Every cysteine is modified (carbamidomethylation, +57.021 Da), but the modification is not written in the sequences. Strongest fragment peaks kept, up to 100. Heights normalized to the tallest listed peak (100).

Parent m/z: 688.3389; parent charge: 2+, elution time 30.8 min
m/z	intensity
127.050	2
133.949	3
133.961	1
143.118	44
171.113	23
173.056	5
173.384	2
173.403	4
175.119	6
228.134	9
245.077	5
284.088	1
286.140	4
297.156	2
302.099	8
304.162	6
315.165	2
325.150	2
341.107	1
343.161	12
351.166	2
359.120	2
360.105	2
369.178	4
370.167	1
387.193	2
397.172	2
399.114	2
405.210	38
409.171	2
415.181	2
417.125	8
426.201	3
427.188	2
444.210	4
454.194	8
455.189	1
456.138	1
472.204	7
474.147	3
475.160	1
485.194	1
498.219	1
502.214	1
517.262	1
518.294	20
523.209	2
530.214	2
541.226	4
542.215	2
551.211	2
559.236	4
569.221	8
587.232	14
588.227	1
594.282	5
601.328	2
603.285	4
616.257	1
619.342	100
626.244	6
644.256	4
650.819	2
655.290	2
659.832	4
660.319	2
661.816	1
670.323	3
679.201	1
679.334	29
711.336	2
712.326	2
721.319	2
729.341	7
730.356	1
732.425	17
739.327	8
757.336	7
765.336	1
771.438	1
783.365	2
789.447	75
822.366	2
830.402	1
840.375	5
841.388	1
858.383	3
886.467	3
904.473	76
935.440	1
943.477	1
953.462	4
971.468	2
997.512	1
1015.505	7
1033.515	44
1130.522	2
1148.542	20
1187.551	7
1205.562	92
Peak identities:
* 619.342 = y5
* 1205.562 = y11
* 904.473 = y8
* 789.447 = y7
* 143.118 = a2
* 1033.515 = y9
* 405.210 = y3
* 679.334 = parent-H2O^2+
* 171.113 = b2
* 1148.542 = y10
* 518.294 = y4
* 732.425 = y6
* 587.232 = b6
* 343.161 = b4
* 228.134 = b3
* 739.327 = b8-H2O
* 417.125 = internal GDQ[+0.9840]D
* 569.221 = b6-H2O
* 302.099 = internal GDQ[+0.9840]
* 454.194 = b5-H2O
* 1187.551 = y11-H2O
* 1015.505 = y9-H2O
* 729.341 = a8
* 757.336 = b8
* 472.204 = b5
* 175.119 = y1
* 304.162 = y2
* 626.244 = b7-H2O
* 173.056 = internal GD
* 245.077 = internal DQ[+0.9840]
* 840.375 = b9-H2O
* 594.282 = y11-H2O^2+
* 559.236 = a6
* 953.462 = b10-H2O
* 644.256 = b7
* 659.832 = y12^2+
* 286.140 = internal LGD
* 444.210 = a5
* 603.285 = y11^2+
* 858.383 = b9
* 886.467 = y8-H2O
* 325.150 = b4-H2O
* 971.468 = b10
* 650.819 = y12-H2O^2+
* 415.181 = internal LGDQ[+0.9840]
* 315.165 = a4
* 601.328 = y5-H2O
* 360.105 = internal DQ[+0.9840]D
* 517.262 = y9^2+
* 943.477 = a10
* 771.438 = y7-H2O
* 616.257 = a7
Putative peptide: GLGDQ[+0.9840]DGITITER
Conf.: 99%
Other possibilities: none close
Formula: C56H94N16O24
Error: +0.4 ppm
Matched intensity: 90%
Bond coverage: 12 of 12
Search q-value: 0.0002
Protein: cysteine-S-conjugate beta-lyase (patB, A0A0D8FX10)
Location: 307-319
Protein's organism: Ferrimicrobium acidiphilum
Stretches of unproven order: none

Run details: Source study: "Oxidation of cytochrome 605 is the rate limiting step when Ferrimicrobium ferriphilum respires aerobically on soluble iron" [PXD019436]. Derived from Ferrimicrobium acidiphilum DSM 19497. Sample conditions: run type: fraction series; strain: DSM 19497; material: cells; fraction: basic reverse phase fraction 03. The peptides come from proteins digested with trypsin. How were the spectra acquired? On Orbitrap Fusion, using HCD.